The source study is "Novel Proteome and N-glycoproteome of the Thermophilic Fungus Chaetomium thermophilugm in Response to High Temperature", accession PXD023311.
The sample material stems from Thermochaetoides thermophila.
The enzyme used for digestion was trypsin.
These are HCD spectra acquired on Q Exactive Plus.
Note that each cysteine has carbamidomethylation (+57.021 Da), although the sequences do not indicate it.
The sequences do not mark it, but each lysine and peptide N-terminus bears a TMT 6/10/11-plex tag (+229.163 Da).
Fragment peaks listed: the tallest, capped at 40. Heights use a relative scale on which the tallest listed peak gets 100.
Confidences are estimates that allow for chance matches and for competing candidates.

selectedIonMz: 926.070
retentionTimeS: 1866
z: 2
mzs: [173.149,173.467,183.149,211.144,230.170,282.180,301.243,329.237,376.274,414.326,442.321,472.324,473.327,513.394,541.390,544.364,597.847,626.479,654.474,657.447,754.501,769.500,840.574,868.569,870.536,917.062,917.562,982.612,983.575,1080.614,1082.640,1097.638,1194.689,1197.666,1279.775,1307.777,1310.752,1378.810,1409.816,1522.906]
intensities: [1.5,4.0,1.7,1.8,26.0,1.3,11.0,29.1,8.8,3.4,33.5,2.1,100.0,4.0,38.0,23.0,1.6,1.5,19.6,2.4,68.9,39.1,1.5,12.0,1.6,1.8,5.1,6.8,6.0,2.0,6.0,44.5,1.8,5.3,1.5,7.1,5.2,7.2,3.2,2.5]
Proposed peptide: VIVIDVNDPLAPK
Assignment confidence: 99%
Modified residues: only the fixed ones
Formula: C80[13C]8H149N17[15N]2O23
Intensity explained: 98%
Cleavages seen: 12 of 12
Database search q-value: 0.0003
From protein: Inorganic pyrophosphatase (CTHT_0054290, G0SBP3)
Organism: Chaetomium thermophilum
Ions assigned: y2 = 473.327; y5 = 754.501; b8 = 1097.638; b5 = 769.500; b3 = 541.390; b2 = 442.321; b1 = 329.237; cleaved tag = 230.170; y3 = 544.364; b4 = 654.474; b6 = 868.569; a1 = 301.243; y1 = 376.274; b11 = 1378.810; b10 = 1307.777; b7 = 982.612; y8 = 1082.640; y7 = 983.575; y9 = 1197.666; y10 = 1310.752; parent-NH3^2 = 917.562; a3 = 513.394; a2 = 414.326; y11 = 1409.816; y12 = 1522.906; y4 = 657.447; b8-NH3 = 1080.614; parent-H2O^2 = 917.062; b9 = 1194.689; internal PL = 211.144; internal PL-CO = 183.149; a6 = 840.574; a10 = 1279.775; a4 = 626.479; internal PLA = 282.180